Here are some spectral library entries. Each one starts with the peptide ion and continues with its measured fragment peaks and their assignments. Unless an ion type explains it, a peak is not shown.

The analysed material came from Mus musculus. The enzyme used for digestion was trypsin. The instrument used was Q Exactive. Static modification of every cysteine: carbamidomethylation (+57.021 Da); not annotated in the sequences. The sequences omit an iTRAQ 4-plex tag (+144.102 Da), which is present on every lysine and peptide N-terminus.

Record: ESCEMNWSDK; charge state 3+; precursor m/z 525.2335
102.055=63 Imm-E
104.053=93 Imm-M
133.043=82 Imm-C(cam)
145.108=163 whole tag
159.092=566 Imm-W
246.157=153 a1
274.152=131 b1
291.215=1000 y1
361.184=71 b2
406.242=292 y2
493.221=82 a3
493.274=516 y3
521.215=203 b3
622.263=135 a4
650.258=569 b4
679.354=123 y4
781.299=146 b5
793.398=51 y5
895.340=164 b6
Posterior probability: 99%

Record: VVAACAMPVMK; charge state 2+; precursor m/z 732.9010
133.043=45 Imm-C(cam)
145.108=485 whole tag
169.133=81 internal PV-28
197.128=122 internal PV
216.182=217 a1
232.075=88 internal AC
244.177=409 b1
291.215=581 y1
303.112=141 internal AAC
315.251=43 a2
328.168=58 internal MPV
343.246=286 b2
363.115=76 internal CAM
374.148=70 internal AACA
386.288=60 a3
414.283=466 b3
422.255=726 y2
485.321=262 b4
521.324=84 y3
618.377=1000 y4
645.352=117 b5
716.389=162 b6
749.414=190 y5
820.454=78 y6
847.427=49 b7
980.485=73 y7
1051.524=55 y8
1122.557=67 y9
1221.632=44 y10
Posterior probability: 99%

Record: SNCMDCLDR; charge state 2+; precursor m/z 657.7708
112.087=68 Imm-R-17
133.043=65 Imm-C(cam)
145.108=210 whole tag
158.092=126 y1-17
175.119=1000 y1
204.146=78 a1
232.141=93 b1
273.119=118 y2-17
276.065=41 internal DC
290.146=77 y2
346.185=58 b2
403.228=28 y3
407.105=57 internal CMD
478.220=72 a3
506.215=114 b3
546.238=44 y4-17
563.260=447 y4
609.262=30 a4
637.256=49 b4
649.259=42 prec-17^2
661.262=28 y5-17
678.287=76 y5
752.283=219 b5
809.328=89 y6
912.315=66 b6
969.357=98 y7
1066.375=39 y8-17
1083.402=166 y8
1140.431=49 b8
Posterior probability: 99%

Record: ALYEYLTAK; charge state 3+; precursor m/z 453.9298
102.055=47 Imm-E
136.076=956 Imm-Y
145.108=172 whole tag
188.151=39 a1
216.145=152 b1
291.215=1000 y1
301.235=61 a2
329.230=299 b2
362.252=389 y2
463.300=461 y3
492.294=282 b3
576.384=62 y4
593.341=85 a4
621.336=551 b4
756.406=39 a5
784.401=84 b5
Posterior probability: 99%